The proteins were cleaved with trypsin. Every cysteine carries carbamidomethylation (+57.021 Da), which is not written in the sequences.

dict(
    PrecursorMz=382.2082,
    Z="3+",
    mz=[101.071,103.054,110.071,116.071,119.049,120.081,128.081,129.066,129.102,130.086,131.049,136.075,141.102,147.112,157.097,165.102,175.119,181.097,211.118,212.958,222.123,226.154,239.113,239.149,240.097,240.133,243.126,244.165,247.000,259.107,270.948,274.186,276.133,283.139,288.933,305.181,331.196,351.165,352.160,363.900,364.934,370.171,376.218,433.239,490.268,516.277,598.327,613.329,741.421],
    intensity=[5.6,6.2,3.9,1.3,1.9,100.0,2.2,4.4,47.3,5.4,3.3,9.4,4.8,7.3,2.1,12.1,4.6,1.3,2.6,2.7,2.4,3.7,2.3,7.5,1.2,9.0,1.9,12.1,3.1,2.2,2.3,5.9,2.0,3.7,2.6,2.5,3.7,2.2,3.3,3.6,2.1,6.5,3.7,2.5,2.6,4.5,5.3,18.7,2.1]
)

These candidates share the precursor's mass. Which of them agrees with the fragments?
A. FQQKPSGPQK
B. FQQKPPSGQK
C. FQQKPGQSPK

The answer is C.

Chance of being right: 99%
Assigned peaks: 147.112 [y_1] | 244.165 [y_2] | 331.196 [y_3] | 516.277 [y_5] | 613.329 [y_6] | 741.421 [y_7] | 276.133 [b_2] | 129.102 [y_1-H2O] | 130.086 [y_1-NH3] | 226.154 [y_2-H2O] | 157.097 [y_3-H2O++] | 490.268 [y_9-H2O++] | 259.107 [b_2-NH3] | 283.139 [PGQ internal] | 370.171 [PGQS internal] | 101.071 [Imm-Q] | 120.081 [Imm-F]